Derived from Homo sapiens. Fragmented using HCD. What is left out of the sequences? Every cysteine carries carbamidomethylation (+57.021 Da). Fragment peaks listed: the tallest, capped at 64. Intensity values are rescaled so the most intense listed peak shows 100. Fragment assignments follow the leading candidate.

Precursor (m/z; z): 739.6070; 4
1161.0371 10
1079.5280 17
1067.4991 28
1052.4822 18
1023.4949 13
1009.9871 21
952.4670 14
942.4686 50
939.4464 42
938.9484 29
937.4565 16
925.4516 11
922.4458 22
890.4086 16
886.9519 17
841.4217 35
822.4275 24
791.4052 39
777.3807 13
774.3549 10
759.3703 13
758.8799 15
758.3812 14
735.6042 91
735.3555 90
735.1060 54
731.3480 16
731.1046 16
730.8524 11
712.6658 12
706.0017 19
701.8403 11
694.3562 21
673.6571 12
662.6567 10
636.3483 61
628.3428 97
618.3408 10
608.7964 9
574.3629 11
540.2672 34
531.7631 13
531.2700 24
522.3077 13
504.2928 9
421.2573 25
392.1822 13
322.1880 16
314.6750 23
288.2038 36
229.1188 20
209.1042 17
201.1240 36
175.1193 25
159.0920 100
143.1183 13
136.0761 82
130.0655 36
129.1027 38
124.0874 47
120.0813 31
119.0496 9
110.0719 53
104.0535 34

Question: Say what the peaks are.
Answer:
175.1193: y1 +R
288.2038: y2 +L
694.3562: y5 +YNE
841.4217: y6 +F
942.4686: y7 +T
1079.5280: y8 +H
540.2672: y8^2
608.7964: y9^2 +H
701.8403: y10^2 +W
758.3812: y11^2 +I
886.9519: y13^2 +EK
952.4670: y14^2 +M
1009.9871: y15^2 +D
673.6571: y15^3
1067.4991: y16^2 +D
421.2573: b4
522.3077: b5 +T
636.3483: b6 +N
822.4275: b7 +W
937.4565: b8 +D
1052.4822: b9 +D
777.3807: b13^2
938.9484: b15^2 +WH
925.4516: y7-17
531.2700: y8-18^2
531.7631: y8-17^2
504.2928: b5-18
618.3408: b6-18
735.1060: prec-18^4
735.3555: prec-17^4
104.0535: immonium M
110.0719: immonium H
120.0813: immonium F
136.0761: immonium Y
159.0920: immonium W
735.6042: prec-17^4 isotope
758.8799: y11^2 isotope
939.4464: b15^2 isotope

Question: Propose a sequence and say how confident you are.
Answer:
1. HGIITNWDDMEKIWHHTFYNELR 0.99

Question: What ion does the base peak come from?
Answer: Peak at m/z 159.0920, assigned immonium W: the immonium ion of tryptophan.